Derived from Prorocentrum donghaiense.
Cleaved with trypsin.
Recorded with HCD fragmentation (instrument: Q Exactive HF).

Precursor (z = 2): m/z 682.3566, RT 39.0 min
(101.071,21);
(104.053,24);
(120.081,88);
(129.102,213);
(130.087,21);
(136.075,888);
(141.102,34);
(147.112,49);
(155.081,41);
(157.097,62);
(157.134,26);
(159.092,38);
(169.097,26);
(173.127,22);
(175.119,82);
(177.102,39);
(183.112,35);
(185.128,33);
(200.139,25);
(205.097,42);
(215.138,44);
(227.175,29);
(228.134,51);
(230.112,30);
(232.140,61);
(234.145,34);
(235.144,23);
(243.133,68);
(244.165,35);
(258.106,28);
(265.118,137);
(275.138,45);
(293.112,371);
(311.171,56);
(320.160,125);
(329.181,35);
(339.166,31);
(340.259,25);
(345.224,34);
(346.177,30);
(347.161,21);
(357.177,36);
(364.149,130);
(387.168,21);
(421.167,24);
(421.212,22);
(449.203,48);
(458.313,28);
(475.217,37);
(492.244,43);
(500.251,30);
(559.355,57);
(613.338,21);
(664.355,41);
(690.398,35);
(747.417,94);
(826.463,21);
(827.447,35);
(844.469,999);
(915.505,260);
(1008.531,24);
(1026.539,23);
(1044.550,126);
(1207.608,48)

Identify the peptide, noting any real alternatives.
GVYEAPGMTLLGR (confidence 99%)

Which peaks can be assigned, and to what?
{"y1": 175.12, "y2": 232.14, "y3": 345.22, "y5": 559.36, "y6": 690.40, "y7": 747.42, "y8": 844.47, "y9": 915.51, "y10": 1044.55, "y11": 1207.61, "b2": 157.10, "b3": 320.16, "b4": 449.20, "y8-H2O": 826.46, "y8-NH3": 827.45, "y10-H2O": 1026.54, "a2": 129.10, "int AP-CO": 141.10, "int PG": 155.08, "int AP": 169.10, "int TL": 215.14, "int LL": 227.18, "int YE-CO": 265.12, "int YE": 293.11, "int MTL": 346.18, "int YEA": 364.15, "int PGMT": 387.17, "int PGMTL": 500.25, "int PGMTLL": 613.34, "imm(M)": 104.05, "imm(Y)": 136.08}

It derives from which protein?
argininosuccinate synthase (PCOR1329_LOCUS53899, A0ABN9V2U3, Prorocentrum cordatum), residues 325 to 337.